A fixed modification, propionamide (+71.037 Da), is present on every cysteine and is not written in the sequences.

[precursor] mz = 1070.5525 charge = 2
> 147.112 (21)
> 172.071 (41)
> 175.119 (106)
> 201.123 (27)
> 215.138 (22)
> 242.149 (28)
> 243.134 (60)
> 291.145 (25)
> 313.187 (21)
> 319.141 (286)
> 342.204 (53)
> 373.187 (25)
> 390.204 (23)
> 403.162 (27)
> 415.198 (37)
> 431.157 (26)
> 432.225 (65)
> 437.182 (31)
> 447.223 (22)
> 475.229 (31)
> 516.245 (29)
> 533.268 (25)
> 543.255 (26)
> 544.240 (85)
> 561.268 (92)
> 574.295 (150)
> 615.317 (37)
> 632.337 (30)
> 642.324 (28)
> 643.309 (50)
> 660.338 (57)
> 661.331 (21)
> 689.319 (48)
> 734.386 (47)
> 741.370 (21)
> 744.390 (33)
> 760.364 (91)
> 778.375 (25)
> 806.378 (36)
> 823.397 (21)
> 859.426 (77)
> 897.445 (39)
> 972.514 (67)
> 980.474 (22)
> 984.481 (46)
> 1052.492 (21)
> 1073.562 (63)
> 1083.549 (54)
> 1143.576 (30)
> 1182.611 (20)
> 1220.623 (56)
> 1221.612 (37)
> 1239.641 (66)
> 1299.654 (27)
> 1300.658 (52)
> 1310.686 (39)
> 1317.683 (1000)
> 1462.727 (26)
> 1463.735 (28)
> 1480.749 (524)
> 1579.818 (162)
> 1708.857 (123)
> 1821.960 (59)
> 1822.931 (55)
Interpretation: NGFLEVYPFTLVADVNADR
Match probability: 90%
Molecular formula: C98H146N24O30
Error: +12.5 ppm
Bond coverage: 15 of 18
Protein match: Gamma-interferon-inducible protein 16 (IFI16, Q16666)
Organism: Homo sapiens
Stretches of unproven order: N1-G2, N16-D18
Explained peaks: 172.07 b2, 175.12 y1, 215.14 TL internal, 243.13 LE internal, 291.15 a3, 319.14 b3, 342.20 LEV internal, 390.20 FLE internal, 415.20 b4-NH3, 432.23 b4, 447.22 GFLE internal, 475.23 y4, 543.26 b5-H2O, 544.24 b5-NH3, 561.27 b5, 574.30 y5, 632.34 a6, 642.32 b6-H2O, 643.31 b6-NH3, 660.34 b6, 689.32 y6, 760.36 y7, 806.38 b7-NH3, 823.40 b7, 859.43 y8, 972.51 y9, 1073.56 y10, 1220.62 y11, 1300.66 y12-NH3, 1317.68 y12, 1462.73 y13-H2O, 1463.74 y13-NH3, 1480.75 y13, 1579.82 y14, 1708.86 y15, 1821.96 y16

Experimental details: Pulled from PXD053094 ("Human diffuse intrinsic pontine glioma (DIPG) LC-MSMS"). Biological source: Homo sapiens. Sample details: material: anti-Flag immunoprecipitate from whole-cell lysate; extract: Flag affinity pull-down, SDS-PAGE gel bands. Proteolysis was carried out with trypsin. Instrument: Q Exactive HF, HCD.